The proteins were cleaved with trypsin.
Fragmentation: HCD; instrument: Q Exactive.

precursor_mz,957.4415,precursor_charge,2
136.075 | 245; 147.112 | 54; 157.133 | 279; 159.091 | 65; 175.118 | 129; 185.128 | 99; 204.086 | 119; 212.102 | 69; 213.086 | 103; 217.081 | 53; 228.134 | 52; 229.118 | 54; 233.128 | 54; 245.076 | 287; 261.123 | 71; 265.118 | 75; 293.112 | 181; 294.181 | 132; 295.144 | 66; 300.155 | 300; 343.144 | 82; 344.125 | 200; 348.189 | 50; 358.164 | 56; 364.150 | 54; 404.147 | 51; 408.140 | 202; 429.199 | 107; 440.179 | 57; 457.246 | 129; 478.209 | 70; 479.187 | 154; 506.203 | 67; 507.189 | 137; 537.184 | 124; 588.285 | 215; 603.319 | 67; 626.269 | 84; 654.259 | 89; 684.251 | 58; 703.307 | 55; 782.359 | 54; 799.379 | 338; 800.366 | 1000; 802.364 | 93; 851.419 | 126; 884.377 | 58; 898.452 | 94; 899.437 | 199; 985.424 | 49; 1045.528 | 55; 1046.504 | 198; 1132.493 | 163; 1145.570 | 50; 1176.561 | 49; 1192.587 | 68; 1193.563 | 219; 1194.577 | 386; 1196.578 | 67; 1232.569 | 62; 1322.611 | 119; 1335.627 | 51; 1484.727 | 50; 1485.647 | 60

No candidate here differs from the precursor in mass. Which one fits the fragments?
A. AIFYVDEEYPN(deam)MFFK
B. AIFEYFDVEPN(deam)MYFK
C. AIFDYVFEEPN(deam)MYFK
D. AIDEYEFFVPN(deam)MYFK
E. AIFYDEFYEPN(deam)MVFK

Answer: D
The matched b and y ions number 3 for A, 7 for B, 7 for C, 14 for D and 4 for E.

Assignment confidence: confident
Fragment annotation: immonium Y = 136.075; y(1) = 147.112; a(2) = 157.133; b(2) = 185.128; internal PN(deam) = 213.086; internal DE-CO = 217.081; internal ID = 229.118; internal DE = 245.076; internal EY-CO = 265.118; internal EY = 293.112; y(2) = 294.181; internal FF = 295.144; b(3) = 300.155; internal PN(deam)M = 344.125; internal DEY = 408.140; b(4) = 429.199; internal YEF = 440.179; y(3) = 457.246; internal PN(deam)MY = 507.189; internal DEYE = 537.184; y(4) = 588.285; internal PN(deam)MYF = 654.259; y(5) = 703.307; y(6) = 800.366; y(7) = 899.437; y(8) = 1046.504; y(9)-NH3 = 1176.561; y(9) = 1193.563; y(10) = 1322.611; y(11) = 1485.647